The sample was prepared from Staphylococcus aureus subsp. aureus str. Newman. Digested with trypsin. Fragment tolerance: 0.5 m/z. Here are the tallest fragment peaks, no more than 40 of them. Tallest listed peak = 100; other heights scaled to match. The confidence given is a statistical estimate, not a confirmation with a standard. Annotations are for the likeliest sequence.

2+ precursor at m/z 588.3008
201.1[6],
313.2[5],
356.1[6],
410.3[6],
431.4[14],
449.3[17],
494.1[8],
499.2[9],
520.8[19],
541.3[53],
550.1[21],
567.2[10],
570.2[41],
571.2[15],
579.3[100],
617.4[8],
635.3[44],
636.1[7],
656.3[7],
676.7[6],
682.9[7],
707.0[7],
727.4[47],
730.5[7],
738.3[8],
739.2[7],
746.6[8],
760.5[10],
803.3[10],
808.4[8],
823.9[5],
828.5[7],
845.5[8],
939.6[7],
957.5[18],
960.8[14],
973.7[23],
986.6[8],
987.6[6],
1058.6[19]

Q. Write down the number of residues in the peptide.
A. Residues: 11.

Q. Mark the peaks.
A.
y4: 449.3
y5 +W: 635.3
b4: 313.2
b6 +DI: 541.3
b7 +W: 727.4
b8 +T: 828.5
b9 +E: 957.5
b10 +T: 1058.6
y2-H2O: 201.1
y5-H2O: 617.4
y6-H2O: 730.5
y7-H2O: 845.5
b5-H2O: 410.3
b9-H2O: 939.6
parent-H2O^2: 579.3

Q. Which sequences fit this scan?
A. {"ALGADIWTETV": "99%"}

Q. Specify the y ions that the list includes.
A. y4 and y5.

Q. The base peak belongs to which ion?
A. m/z 579.3 is assigned as parent-H2O^2, that is, the whole peptide after loss of water.